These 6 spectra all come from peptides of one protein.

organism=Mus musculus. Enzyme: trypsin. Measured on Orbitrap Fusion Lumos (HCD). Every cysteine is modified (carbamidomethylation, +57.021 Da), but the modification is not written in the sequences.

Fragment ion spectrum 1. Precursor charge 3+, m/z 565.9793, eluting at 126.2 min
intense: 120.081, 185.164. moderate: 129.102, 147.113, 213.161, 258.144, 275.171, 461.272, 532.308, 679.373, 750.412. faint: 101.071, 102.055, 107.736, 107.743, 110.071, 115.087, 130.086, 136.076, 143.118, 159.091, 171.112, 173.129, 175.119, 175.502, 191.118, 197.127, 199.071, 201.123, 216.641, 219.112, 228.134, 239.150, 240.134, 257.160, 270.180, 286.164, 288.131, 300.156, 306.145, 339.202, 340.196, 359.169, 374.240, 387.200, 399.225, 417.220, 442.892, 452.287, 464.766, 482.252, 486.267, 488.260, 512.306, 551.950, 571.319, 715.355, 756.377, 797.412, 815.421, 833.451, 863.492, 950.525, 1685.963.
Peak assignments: y1+ +K at 147.113; y2+ +Q at 275.171; y3+ +V at 374.240; y4+ +S at 461.272; y5+ +A at 532.308; y6+ +F at 679.373; y6++ at 340.196; y7+ +A at 750.412; y8+ +L at 863.492; y9+ +S at 950.525; b2+ +LV at 213.161; b3+ +G at 270.180; b5+ +LE at 512.306; b8+ +SFS at 833.451; y1-H2O+ at 129.102; y1-NH3+ at 130.086; y2-H2O+ at 257.160; y2-NH3+ at 258.144; b8-H2O+ at 815.421; a2+ at 185.164; internal GL-CO at 143.118; internal GL at 171.112; internal SL-CO at 173.129; internal AF-CO at 191.118; internal SL at 201.123; internal AF at 219.112; internal VQ at 228.134; internal FAS-H2O at 288.131; internal GLE at 300.156; internal FAS at 306.145; internal VGLE at 399.225; immonium Q at 101.071; immonium E at 102.055; immonium F at 120.081
Match: LVGLESFSLAFASVQK
How sure: confident
Other candidates: none

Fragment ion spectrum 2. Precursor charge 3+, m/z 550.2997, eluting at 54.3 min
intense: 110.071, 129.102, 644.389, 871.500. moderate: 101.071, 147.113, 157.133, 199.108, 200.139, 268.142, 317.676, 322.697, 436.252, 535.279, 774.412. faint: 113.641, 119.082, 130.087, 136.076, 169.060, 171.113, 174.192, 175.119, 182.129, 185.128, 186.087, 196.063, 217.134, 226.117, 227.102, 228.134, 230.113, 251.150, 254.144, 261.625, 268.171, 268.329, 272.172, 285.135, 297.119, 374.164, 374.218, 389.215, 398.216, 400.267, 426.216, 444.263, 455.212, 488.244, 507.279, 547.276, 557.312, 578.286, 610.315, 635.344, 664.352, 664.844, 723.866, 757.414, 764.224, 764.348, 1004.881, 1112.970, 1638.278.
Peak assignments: y1+ +K at 147.113; y3+ +NQ at 389.215; y7+ at 774.412; b2+ +HF at 285.135; b3+ +I at 398.216; b4+ +H at 535.279; b4++ at 268.142; b5++ +V at 317.676; b6++ +L at 374.218; y1-H2O+ at 129.102; y1-NH3+ at 130.087; a4+ at 507.279; immonium Q at 101.071; immonium H at 110.071
Match: HFIHVLQSGQINQK
How sure: confident
Other candidates: none

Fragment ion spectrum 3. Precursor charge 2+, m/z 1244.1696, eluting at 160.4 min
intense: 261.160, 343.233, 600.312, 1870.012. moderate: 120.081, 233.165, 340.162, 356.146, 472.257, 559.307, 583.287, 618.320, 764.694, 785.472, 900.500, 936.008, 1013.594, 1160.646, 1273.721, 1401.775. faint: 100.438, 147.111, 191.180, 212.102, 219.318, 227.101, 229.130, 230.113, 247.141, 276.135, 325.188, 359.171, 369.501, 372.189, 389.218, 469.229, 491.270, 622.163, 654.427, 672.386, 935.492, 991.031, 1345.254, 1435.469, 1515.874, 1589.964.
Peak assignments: y1+ +K at 147.111; y3+ +PV at 343.233; y5+ +SE at 559.307; y6+ +L at 672.386; y7+ +L at 785.472; y8+ +D at 900.500; y9+ +L at 1013.594; y10+ +F at 1160.646; y11+ +L at 1273.721; y12+ +Q at 1401.775; y16+ at 1870.012; y16++ at 935.492; b2+ +FL at 261.160; b4+ +AG at 389.218; b6+ +TQ at 618.320; y17-NH3++ at 991.031; b5-H2O+ at 472.257; b6-H2O+ at 600.312; a2+ at 233.165; internal TQ-H2O at 212.102; internal PE at 227.101; internal TQ at 230.113; internal PEE at 356.146; internal PEEI at 469.229; immonium F at 120.081
Match: FLAGTQPEEIQLFLDLLSEPVK
How sure: confident
Other candidates: none

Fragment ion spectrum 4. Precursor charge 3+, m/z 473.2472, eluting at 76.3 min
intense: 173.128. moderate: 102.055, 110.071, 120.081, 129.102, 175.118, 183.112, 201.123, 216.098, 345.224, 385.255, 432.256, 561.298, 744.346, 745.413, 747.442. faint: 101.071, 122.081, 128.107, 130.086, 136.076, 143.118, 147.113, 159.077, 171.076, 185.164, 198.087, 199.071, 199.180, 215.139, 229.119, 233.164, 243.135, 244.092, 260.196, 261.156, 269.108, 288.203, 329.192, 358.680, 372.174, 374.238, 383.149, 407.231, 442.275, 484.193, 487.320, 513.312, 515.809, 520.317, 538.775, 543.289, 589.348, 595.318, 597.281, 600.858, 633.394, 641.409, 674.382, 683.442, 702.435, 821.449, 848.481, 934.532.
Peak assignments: y1+ +R at 175.118; y2+ +L at 288.203; y3+ +G at 345.224; y4+ +S at 432.256; y5+ +E at 561.298; y6+ +I at 674.382; y7+ +F at 821.449; y8+ +I at 934.532; b2+ +TN at 216.098; b4+ +MH at 484.193; b5+ +I at 597.281; b6+ +F at 744.346; y5-H2O+ at 543.289; b2-H2O+ at 198.087; b2-NH3+ at 199.071; internal NMH at 383.149; immonium E at 102.055; immonium H at 110.071; immonium F at 120.081
Match: TNMHIFIESGLR
How sure: confident
Other candidates: none

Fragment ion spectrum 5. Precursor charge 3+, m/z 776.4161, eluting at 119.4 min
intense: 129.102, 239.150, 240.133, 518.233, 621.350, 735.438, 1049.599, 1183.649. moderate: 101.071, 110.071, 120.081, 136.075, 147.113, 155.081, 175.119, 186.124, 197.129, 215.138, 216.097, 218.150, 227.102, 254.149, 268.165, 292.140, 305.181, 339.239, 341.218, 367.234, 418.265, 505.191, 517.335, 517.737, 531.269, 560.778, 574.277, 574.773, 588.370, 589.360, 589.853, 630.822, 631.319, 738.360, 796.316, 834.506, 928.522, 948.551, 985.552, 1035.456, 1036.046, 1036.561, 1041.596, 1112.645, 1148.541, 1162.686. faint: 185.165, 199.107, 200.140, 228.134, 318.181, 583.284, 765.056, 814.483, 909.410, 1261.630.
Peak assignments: y1+ +K at 147.113; y2+ +A at 218.150; y3+ +S at 305.181; y4+ +L at 418.265; y5+ +V at 517.335; y6+ +A at 588.370; y7+ +F at 735.438; y8+ +V at 834.506; y9+ +N at 948.551; y10+ +T at 1049.599; y11+ +L at 1162.686; y19++ at 1036.046; b10++ at 583.284; y1-H2O+ at 129.102; y2-H2O+ at 200.140; b2-H2O+ at 239.150; b2-NH3+ at 240.133; b2-H2O++ at 120.081; b5-NH3+ at 531.269; b9-NH3+ at 1035.456; b9-H2O++ at 517.737; b9-NH3++ at 518.233; b10-NH3+ at 1148.541; b10-H2O++ at 574.277; b10-NH3++ at 574.773; b11-NH3+ at 1261.630; b11-H2O++ at 630.822; b11-NH3++ at 631.319; b13-H2O++ at 738.360; a1+ at 101.071; internal PG at 155.081; internal LT-H2O at 197.129; internal PE-CO at 199.107; internal LT at 215.138; internal TN at 216.097; internal PE at 227.102; internal PGH at 292.140; internal VFA at 318.181; internal PEYD at 505.191; immonium H at 110.071; immonium Y at 136.075
Match: QKPGHPEYDILTNVFAVLSAK
How sure: confident
Other candidates: none
Likely interfering peptide: IVQVALNGLENILR/2 at m/z 776.46, with y1+ at 175.119; b3+ at 341.218; y7+ at 814.483; y8+ at 928.522; y10+ at 1112.645

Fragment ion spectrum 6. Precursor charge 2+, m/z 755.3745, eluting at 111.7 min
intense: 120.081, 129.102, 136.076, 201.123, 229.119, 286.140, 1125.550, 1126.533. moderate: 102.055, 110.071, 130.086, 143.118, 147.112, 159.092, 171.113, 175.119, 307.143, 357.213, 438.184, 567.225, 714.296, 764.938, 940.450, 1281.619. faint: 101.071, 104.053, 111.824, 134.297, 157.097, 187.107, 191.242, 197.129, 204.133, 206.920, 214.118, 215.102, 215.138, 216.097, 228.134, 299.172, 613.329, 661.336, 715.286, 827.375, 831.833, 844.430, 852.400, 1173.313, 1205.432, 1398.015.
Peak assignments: y1+ +K at 147.112; y2+ +C at 307.143; y3+ +M at 438.184; y4+ +E at 567.225; y5+ +F at 714.296; y6+ +L at 827.375; y7+ +L at 940.450; y9+ +GQ at 1125.550; y11+ +GV at 1281.619; b2+ +VE at 229.119; b3+ +G at 286.140; y1-H2O+ at 129.102; y1-NH3+ at 130.086; a2+ at 201.123; internal GV at 157.097; internal GVG at 214.118; internal GQL at 299.172; immonium Q at 101.071; immonium E at 102.055; immonium M at 104.053; immonium F at 120.081
Match: VEGVGQLLFEMCK
How sure: confident
Other candidates: none

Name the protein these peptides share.
Small subunit processome component 20 homolog (Utp20, Q5XG71).